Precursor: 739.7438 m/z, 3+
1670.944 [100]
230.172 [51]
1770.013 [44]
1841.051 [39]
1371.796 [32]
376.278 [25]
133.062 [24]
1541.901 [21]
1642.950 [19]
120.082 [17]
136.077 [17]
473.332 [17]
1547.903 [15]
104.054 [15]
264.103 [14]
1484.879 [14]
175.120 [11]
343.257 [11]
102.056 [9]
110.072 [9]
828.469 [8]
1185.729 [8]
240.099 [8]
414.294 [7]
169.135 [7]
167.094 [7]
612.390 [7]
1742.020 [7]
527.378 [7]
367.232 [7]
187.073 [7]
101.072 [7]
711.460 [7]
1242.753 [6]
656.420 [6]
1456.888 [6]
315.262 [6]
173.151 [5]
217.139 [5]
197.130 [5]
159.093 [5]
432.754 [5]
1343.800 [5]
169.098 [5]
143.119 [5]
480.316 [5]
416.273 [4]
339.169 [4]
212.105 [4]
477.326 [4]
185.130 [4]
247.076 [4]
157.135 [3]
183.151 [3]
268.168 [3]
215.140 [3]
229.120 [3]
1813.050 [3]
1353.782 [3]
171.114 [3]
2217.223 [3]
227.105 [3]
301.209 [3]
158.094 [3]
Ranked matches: {"(tmt)-LALEGDK(tmt)GELGEVAIMN": "99%"}
Mods: a TMT 6/10/11-plex tag on the N-terminus and a TMT 6/10/11-plex tag on K7
Chemical formula: C91[13C]8H167N21[15N]2O31S
Precursor error: -1.5 ppm
Matched intensity: 68%
Cleavages seen: 15 of 16
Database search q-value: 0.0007
From protein: Elongation factor Tu (tuf1, Q0K5Z9)
Protein positions: 177-193
Taxon: Cupriavidus necator
Observed mass: 2216.210 Da
Peptide ends: one end was not made by the enzyme
Order not shown by the fragments: G5-D6
Peak annotations: immonium E at 102.056; immonium M at 104.054; y_1 at 133.062; LG-CO internal at 143.119; AL-CO internal at 157.135; LG internal at 171.114; AL internal at 185.130; EG internal at 187.073; EV internal at 229.120; whole tag at 230.172; y_2-NH3 at 247.076; y_2 at 264.103; a_1 at 315.262; b_1 at 343.257; b_2 at 414.294; b_3 at 527.378; b_4 at 656.420; b_6 at 828.469; b_7 at 1185.729; b_8 at 1242.753; a_9 at 1343.800; b_9-H2O at 1353.782; b_9 at 1371.796; a_10 at 1456.888; b_10 at 1484.879; b_11 at 1541.901; a_12 at 1642.950; b_12 at 1670.944; a_13 at 1742.020; b_13 at 1770.013; a_14 at 1813.050; b_14 at 1841.051; prec at 2217.223

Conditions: This sample is of Cupriavidus necator H16 origin. Sample details: strain: H16; material: cells. Enzyme used for proteolysis: trypsin. Measured on Q Exactive. Multiply charged fragments may be listed at their singly charged m/z, since the data were charge-deconvoluted.